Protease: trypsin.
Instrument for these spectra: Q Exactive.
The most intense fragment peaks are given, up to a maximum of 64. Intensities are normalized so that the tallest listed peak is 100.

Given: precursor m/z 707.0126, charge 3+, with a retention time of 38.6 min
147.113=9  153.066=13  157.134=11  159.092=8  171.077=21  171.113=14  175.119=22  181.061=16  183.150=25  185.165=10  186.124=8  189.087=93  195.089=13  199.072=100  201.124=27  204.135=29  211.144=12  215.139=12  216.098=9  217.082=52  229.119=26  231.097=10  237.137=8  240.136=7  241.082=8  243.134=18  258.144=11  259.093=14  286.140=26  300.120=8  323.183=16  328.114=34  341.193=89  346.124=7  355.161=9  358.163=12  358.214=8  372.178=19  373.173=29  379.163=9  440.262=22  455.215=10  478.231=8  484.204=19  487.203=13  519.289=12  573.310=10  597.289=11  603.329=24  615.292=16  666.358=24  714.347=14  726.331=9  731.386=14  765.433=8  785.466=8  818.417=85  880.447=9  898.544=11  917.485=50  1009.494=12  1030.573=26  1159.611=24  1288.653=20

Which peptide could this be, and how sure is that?
1. DTESGLDLEELVSQYVHGK	high

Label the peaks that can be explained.
y1 (147.113) | internal GL (171.113) | y2-H2O (186.124) | a2 (189.087) | internal HG (195.089) | b2-H2O (199.072) | internal LD-CO (201.124) | y2 (204.135) | internal LE-CO (215.139) | internal SQ (216.098) | b2 (217.082) | internal LD (229.119) | internal TE (231.097) | internal VH (237.137) | internal SGL-H2O (240.136) | internal EE-H2O (241.082) | internal LE (243.134) | internal SGL (258.144) | internal EE (259.093) | internal GLD (286.140) | y3-H2O (323.183) | b3-H2O (328.114) | y3 (341.193) | b3 (346.124) | internal DLE (358.163) | internal LEE (372.178) | internal SGLD (373.173) | internal SQY (379.163) | y4 (440.262) | internal VSQY (478.231) | internal DLEE (487.203) | y5 (603.329) | y6 (731.386) | y7 (818.417) | y8 (917.485) | y9 (1030.573) | y10 (1159.611) | y11 (1288.653)

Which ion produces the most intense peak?
Peak at m/z 199.072, assigned b2-H2O: the first 2 residues (DT), charge 1+ after loss of water.

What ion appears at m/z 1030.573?
Assignment for m/z 1030.573: y9, i.e. the last 9 residues (LVSQYVHGK), charge 1+.

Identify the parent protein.
Putative ABC transporter, periplasmic binding component, ATP-dependent toluene efflux transporter (yrbD, A0A0K2G8H8), residues 127 to 145.

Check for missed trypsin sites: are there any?
None.